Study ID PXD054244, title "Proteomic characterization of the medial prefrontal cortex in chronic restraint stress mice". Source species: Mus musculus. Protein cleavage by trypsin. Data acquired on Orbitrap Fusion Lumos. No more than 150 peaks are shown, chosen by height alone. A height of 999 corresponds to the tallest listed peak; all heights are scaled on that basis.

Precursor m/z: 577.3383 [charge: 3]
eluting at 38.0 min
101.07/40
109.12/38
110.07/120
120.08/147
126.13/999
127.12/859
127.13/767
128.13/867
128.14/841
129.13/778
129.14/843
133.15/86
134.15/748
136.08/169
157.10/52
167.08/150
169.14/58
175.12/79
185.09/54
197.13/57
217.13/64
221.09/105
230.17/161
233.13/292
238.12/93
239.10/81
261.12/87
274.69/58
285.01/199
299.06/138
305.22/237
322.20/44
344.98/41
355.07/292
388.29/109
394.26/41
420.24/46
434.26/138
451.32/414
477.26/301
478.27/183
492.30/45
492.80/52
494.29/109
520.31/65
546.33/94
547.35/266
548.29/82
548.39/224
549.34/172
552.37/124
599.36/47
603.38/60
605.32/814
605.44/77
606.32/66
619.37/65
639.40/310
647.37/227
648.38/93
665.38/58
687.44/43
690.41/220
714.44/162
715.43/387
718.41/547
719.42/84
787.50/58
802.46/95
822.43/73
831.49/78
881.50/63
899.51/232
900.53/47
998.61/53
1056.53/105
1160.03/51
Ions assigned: 126.13: reporter ion; 128.13: reporter ion; 127.12: reporter ion; 129.14: reporter ion; 128.14: reporter ion; 605.32: b3+; 129.13: reporter ion; 127.13: reporter ion; 134.15: reporter ion; 718.41: b4+; 451.32: y1+; 639.40: y3+; 477.26: b2+; 305.22: intact tag; 899.51: y5+; 690.41: a4+; 478.27: b2+ isotope; 136.08: imm. Y; 552.37: y2+; 802.46: y4+; 133.15: reporter ion; 831.49: b5+; 881.50: y5-H2O+; 101.07: imm. Q
Sequence: (tmtpro)-GDQLIPYSTK(tmtpro) (99%)
Formula: C66[13C]14H130N14[15N]4O23
Intensity explained: 65%
Backbone bonds with an ion: 8 of 9
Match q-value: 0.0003
From protein: Transmembrane protein 43 (Tmem43, Q9DBS1)
Species: Mus musculus
Residues whose order the peaks leave open: G1-D2